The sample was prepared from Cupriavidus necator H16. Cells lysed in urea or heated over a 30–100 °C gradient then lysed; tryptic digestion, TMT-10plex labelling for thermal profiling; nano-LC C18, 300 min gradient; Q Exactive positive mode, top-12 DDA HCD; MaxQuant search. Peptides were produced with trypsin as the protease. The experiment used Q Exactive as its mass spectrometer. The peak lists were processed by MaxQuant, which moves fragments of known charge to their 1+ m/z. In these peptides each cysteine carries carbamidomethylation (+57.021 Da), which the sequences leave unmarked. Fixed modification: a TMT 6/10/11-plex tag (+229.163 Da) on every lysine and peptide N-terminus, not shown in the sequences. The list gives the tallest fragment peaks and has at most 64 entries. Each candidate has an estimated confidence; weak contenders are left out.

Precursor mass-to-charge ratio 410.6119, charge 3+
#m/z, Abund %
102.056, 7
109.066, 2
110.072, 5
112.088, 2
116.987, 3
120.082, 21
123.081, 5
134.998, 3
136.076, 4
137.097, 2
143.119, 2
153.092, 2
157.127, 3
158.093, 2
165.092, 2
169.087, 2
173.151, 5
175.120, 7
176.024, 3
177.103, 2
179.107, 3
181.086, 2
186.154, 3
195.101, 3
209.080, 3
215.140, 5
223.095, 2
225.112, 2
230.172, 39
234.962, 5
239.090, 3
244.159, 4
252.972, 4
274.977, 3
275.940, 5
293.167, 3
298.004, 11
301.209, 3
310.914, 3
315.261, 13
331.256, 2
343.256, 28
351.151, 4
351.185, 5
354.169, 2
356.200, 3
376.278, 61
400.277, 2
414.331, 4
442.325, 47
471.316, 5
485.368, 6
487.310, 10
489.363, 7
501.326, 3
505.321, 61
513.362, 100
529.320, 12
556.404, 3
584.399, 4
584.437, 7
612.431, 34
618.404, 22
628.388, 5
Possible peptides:
1. LVAVLEK: firm
Mods: only the fixed ones
Formula: C52[13C]8H106N10[15N]2O14
Bond coverage: 6 of 6
Protein match: Ribosome-binding ATPase YchF (ychF, Q0K6G9)
Residues: 161-167
Observed mass: 1228.814 Da
Fragment annotation: y1 (376.278), y2 (505.321), y3 (618.404), b1 (343.256), b2 (442.325), b3 (513.362), b4 (612.431), y2-H2O (487.310), y2-H2O++ (244.159), a1 (315.261), a2 (414.331), a3 (485.368), a4 (584.437), immonium E (102.056), tag ion (230.172)